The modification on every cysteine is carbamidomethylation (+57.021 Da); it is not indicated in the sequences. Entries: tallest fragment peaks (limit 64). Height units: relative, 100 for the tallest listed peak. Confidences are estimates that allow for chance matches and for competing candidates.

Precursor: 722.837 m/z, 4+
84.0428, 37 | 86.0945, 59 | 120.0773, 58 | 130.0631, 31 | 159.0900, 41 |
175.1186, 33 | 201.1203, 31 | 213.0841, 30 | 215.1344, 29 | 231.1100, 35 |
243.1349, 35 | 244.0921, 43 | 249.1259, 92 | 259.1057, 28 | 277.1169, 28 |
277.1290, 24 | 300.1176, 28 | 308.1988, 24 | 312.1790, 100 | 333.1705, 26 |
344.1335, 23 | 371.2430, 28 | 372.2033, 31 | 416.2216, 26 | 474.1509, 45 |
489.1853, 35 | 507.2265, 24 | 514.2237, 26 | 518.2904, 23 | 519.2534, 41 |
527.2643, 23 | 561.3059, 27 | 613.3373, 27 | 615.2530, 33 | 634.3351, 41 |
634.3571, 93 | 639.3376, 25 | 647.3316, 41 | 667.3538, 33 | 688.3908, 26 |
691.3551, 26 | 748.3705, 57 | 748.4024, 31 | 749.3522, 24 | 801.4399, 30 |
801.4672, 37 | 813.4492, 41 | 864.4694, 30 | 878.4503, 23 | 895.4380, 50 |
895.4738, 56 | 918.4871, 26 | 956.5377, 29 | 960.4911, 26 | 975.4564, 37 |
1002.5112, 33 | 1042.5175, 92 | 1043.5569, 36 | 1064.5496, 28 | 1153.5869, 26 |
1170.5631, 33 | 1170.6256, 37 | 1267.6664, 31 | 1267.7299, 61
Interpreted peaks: Imm-L/I = 86.0945 | Imm-W = 159.0900 | a2 = 249.1259 | b2-H2O = 259.1057 | b2 = 277.1169 | int(PDS) = 300.1176 | int(TEEE) = 489.1853 | y4 = 518.2904 | b4 = 519.2534 | y5 = 647.3316 | y6 = 748.3705 | y7 = 895.4380 | y8 = 1042.5175 | y9 = 1170.5631
Interpretation: EFLEPDSWETLDQQQFFTEEELK (prob. 90%)
Mods: none
Elemental formula: C131H186N28O46
Matched intensity: 27%
Cleavages seen: 8 of 22
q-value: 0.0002
Organism: Homo sapiens
Order taken from the database: E1-F2, L3-E4, P5-Q14, E20-K23

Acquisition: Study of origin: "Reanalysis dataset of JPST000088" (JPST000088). The sample was sourced from Homo sapiens. Proteolytic enzyme: trypsin. Data were collected on TripleTOF 5600.